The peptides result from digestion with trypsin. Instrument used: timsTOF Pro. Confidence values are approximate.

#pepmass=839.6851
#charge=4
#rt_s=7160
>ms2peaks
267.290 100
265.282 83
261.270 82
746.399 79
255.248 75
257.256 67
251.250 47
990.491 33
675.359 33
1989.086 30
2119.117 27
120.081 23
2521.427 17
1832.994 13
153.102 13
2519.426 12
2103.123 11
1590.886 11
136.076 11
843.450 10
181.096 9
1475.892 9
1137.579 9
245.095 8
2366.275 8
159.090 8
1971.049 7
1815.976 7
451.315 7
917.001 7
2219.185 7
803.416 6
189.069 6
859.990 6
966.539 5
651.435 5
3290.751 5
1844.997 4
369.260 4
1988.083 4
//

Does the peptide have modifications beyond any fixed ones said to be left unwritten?
Yes, specifically a TMTpro tag on the N-terminus, oxidation on M7, a TMTpro tag on K16 and a TMTpro tag on K22.

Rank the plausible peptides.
{"(tmtpro)-PSADAPM(ox)FVMGVNQDK(tmtpro)YDNSLK(tmtpro)": 0.85}

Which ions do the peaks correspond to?
120.08 [F immonium]; 136.08 [Y immonium]; 451.32 [y1]; 651.44 [y3]; 675.36 [b4]; 746.40 [b5]; 843.45 [b6]; 859.99 [y9^2]; 917.00 [y10^2]; 966.54 [y11^2]; 990.49 [b7]; 1137.58 [b8]; 1475.89 [y7]; 1590.89 [y8]; 1815.98 [y10-NH3]; 1832.99 [y10]; 1971.05 [y12-H2O]; 1989.09 [y12]; 2103.12 [y13-NH3]; 2219.19 [y14]; 2366.28 [y15]